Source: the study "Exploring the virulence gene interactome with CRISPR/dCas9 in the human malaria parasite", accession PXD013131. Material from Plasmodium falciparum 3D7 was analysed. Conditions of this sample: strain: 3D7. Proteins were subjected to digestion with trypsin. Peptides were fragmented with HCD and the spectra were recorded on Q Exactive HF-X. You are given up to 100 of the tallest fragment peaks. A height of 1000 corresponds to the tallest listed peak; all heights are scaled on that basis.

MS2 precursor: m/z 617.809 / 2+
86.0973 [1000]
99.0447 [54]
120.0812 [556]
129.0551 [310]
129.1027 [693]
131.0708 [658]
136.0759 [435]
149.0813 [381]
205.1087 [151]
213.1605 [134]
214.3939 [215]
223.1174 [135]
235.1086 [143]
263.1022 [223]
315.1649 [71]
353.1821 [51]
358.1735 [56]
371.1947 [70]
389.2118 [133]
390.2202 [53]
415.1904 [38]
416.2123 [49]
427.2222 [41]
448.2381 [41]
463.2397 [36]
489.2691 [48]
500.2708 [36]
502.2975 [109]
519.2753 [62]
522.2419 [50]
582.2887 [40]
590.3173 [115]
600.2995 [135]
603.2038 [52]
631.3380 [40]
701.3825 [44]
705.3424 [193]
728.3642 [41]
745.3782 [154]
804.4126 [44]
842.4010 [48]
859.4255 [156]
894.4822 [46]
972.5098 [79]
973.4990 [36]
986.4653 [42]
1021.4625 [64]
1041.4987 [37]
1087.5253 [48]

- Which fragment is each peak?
  86.10 -> imm(L/I), 120.08 -> imm(F), 129.10 -> y1-18, 235.11 -> a2, 263.10 -> b2, 358.17 -> b3-18, 389.21 -> y3, 502.30 -> y4, 631.34 -> y5, 728.36 -> y6-17, 745.38 -> y6, 842.40 -> y7-17, 859.43 -> y7, 972.51 -> y8, 1087.53 -> y9

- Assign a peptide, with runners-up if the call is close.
  FDINNEINQK (prob. 0.99)

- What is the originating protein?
  26S proteasome regulatory subunit RPN2, putative (PF3D7_1466300, Q8IKH3), residues 175 to 184.

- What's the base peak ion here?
  The signal at m/z 86.0973 is annotated imm(L/I): the immonium ion of leucine or isoleucine.